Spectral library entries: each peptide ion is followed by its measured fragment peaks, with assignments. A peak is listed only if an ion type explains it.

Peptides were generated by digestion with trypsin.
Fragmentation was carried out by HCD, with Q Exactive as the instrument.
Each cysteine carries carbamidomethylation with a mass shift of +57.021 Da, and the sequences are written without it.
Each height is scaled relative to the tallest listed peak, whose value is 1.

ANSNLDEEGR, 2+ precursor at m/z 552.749
-----
	158.092,"0.210" [a2]
	169.060,"0.400" [b2-NH3]
	174.087,"0.072" [internal-NS-CO]
	175.119,"0.377" [y1]
	184.071,"0.067" [internal-NS-H2O]
	186.087,"0.622" [b2]
	202.082,"0.265" [internal-NS]
	232.140,"0.491" [y2]
	255.108,"0.066" [b3-H2O]
	273.118,"0.116" [b3]
	361.182,"0.341" [y3]
	370.136,"0.123" [b4-NH3]
	490.225,"0.782" [y4]
	605.251,"1.000" [y5]
	718.335,"0.628" [y6]
	815.348,"0.090" [y7-NH3]
	832.378,"0.330" [y7]
	902.388,"0.098" [y8-NH3]
	919.410,"0.804" [y8]
-----
Confidence: confident, 99%

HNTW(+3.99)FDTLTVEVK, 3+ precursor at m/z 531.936
-----
	110.072,"0.554" [imm H]
	120.081,"1.000" [imm F]
	129.102,"0.375" [y1-H2O]
	130.086,"0.182" [y1-NH3]
	147.112,"0.334" [y1]
	173.128,"0.166" [internal-TV-CO]
	187.143,"0.191" [internal-TL-CO]
	201.123,"0.405" [internal-TV]
	215.138,"0.102" [internal-TL]
	216.097,"0.139" [internal-NT]
	229.118,"0.187" [internal-VE]
	246.181,"0.409" [y2]
	252.109,"0.740" [b2]
	263.102,"0.117" [internal-FD]
	330.164,"0.276" [internal-DTL]
	353.156,"0.267" [b3]
	357.211,"0.269" [y3-H2O]
	375.223,"0.194" [y3]
	474.289,"0.181" [y4]
	543.231,"0.122" [b4]
	575.337,"0.647" [y5]
	688.422,"0.253" [y6]
	789.465,"0.135" [y7]
	904.492,"0.093" [y8]
-----
Confidence: probable, 90%

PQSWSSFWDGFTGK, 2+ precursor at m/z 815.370
-----
	120.081,"0.265" [imm F]
	129.102,"0.192" [y1-H2O]
	130.086,"0.088" [y1-NH3]
	147.113,"0.156" [y1]
	159.091,"0.240" [imm W]
	186.124,"0.067" [y2-H2O]
	198.123,"0.309" [a2]
	204.134,"0.250" [y2]
	216.097,"0.088" [internal-QS]
	226.118,"1.000" [b2]
	274.119,"0.051" [internal-SW]
	287.171,"0.049" [y3-H2O]
	295.140,"0.111" [b3-H2O]
	305.182,"0.367" [y3]
	313.150,"0.439" [b3]
	452.251,"0.102" [y4]
	509.271,"0.534" [y5]
	624.301,"0.263" [y6]
	758.331,"0.049" [y13-NH3 2+]
	806.866,"0.050" [precursor-NH3 2+]
	810.373,"0.245" [y7]
	957.447,"0.131" [y8]
	1044.476,"0.176" [y9]
	1131.504,"0.281" [y10]
	1317.607,"0.102" [y11]
	1387.599,"0.050" [y12-NH3]
	1404.626,"0.272" [y12]
-----
Confidence: confident, 99%